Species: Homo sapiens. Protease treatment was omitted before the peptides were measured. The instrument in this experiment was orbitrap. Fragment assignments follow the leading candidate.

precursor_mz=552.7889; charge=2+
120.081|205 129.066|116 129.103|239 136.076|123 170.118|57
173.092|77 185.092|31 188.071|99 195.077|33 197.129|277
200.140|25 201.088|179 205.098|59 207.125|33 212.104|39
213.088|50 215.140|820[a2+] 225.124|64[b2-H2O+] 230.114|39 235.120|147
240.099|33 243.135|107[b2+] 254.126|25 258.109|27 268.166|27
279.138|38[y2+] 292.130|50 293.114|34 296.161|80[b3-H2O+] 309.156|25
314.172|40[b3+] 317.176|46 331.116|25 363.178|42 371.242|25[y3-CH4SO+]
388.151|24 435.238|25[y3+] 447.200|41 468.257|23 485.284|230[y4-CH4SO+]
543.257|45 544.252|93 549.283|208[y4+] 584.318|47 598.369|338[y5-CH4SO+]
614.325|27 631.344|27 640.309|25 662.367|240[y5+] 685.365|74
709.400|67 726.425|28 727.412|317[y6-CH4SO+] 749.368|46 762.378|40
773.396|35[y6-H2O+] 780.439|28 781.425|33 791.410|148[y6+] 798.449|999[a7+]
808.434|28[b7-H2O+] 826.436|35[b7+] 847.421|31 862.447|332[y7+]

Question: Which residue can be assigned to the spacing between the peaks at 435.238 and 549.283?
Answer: Measured gap 114.045 versus residue mass 114.043: a match to asparagine (N).

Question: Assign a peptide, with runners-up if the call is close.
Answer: EIAEINRM(ox)I (confidence 85%) / EIAELNRM(ox)I (confidence 15%)
The I/L forms fit the peaks equally well.

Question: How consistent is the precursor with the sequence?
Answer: m/z calculated: 552.7895. Resulting error: -1.1 ppm.

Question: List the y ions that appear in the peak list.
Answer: y2, y3, y4, y5, y6 and y7.